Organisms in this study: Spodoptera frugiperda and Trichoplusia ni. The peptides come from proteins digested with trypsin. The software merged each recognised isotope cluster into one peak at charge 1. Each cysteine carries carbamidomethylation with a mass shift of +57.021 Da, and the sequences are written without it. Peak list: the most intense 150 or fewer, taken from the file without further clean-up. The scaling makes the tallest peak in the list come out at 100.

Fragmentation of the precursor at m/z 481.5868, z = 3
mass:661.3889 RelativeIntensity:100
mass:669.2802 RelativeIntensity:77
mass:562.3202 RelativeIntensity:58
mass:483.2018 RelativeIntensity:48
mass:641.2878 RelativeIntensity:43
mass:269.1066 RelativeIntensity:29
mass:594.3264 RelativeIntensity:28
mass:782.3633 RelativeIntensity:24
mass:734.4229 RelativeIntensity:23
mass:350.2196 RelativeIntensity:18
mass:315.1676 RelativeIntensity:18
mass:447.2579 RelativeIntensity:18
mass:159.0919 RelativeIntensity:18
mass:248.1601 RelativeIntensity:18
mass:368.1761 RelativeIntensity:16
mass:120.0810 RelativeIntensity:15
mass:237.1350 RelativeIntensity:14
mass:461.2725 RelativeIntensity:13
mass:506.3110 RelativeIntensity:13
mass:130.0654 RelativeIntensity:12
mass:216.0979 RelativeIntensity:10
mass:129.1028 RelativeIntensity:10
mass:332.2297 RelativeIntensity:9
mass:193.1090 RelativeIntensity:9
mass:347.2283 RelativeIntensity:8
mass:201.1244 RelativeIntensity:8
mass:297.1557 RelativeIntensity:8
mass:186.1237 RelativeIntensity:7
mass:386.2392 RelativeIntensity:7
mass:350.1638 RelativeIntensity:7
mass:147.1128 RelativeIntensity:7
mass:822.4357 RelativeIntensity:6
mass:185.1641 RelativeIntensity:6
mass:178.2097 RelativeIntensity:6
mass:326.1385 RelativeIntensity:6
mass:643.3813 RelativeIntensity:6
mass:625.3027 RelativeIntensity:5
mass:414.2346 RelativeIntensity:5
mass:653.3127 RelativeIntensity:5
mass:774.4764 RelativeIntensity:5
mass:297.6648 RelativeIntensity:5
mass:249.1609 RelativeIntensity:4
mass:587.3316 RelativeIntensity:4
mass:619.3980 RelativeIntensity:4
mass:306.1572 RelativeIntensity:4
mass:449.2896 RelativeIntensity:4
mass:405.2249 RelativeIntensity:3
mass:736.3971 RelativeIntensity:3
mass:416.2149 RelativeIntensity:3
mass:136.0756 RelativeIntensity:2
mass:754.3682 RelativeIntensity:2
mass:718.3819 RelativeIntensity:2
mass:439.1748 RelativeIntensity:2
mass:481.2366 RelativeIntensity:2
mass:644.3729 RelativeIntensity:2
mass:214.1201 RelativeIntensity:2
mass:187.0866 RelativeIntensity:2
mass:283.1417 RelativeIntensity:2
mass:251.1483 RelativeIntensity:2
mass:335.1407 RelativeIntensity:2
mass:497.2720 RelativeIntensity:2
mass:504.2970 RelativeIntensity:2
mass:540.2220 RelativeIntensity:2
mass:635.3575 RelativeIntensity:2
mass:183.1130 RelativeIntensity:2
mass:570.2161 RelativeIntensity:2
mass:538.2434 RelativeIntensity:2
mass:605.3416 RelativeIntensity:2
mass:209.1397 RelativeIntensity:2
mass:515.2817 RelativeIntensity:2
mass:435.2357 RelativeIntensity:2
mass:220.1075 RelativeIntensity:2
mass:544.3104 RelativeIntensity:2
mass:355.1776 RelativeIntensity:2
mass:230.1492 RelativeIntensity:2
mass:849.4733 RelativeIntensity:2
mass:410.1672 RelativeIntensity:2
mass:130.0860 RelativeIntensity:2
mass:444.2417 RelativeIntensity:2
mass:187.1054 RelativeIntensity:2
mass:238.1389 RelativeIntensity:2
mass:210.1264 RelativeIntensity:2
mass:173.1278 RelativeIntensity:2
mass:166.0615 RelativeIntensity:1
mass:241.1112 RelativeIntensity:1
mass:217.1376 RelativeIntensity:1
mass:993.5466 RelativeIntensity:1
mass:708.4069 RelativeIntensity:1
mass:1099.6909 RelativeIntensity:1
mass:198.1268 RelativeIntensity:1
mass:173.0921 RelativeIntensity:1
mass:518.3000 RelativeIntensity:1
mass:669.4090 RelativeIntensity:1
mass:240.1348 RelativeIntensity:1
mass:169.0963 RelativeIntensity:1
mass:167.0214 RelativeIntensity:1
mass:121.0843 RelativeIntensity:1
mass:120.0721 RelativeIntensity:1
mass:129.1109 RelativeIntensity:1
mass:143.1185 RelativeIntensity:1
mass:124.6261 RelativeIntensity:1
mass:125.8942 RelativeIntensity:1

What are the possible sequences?
  HMVDWIVTNVTK: firm

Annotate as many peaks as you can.
147.1128,y1
248.1601,y2
347.2283,y3
461.2725,y4
562.3202,y5
661.3889,y6
774.4764,y7
269.1066,b2
368.1761,b3
483.2018,b4
669.2802,b5
335.1407,b5^2+
782.3633,b6
129.1028,y1-H2O
130.0860,y1-NH3
230.1492,y2-H2O
444.2417,y4-NH3
544.3104,y5-H2O
643.3813,y6-H2O
350.1638,b3-H2O
326.1385,b5-H2O^2+
241.1112,a2
641.2878,a5
754.3682,a6
173.1278,int. VT-CO
183.1130,int. VT-H2O
186.1237,int. NV-CO
201.1244,int. VT
214.1201,int. NV
216.0979,int. TN
297.1557,int. VTN-H2O
315.1676,int. VTN
414.2346,int. VTNV
416.2149,int. TNVT
159.0919,immonium W
249.1609,y2 iso1

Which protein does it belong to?
ATP synthase subunit b (LOC113502221, A0A7E5WGH6, Trichoplusia ni), residues 207 to 218.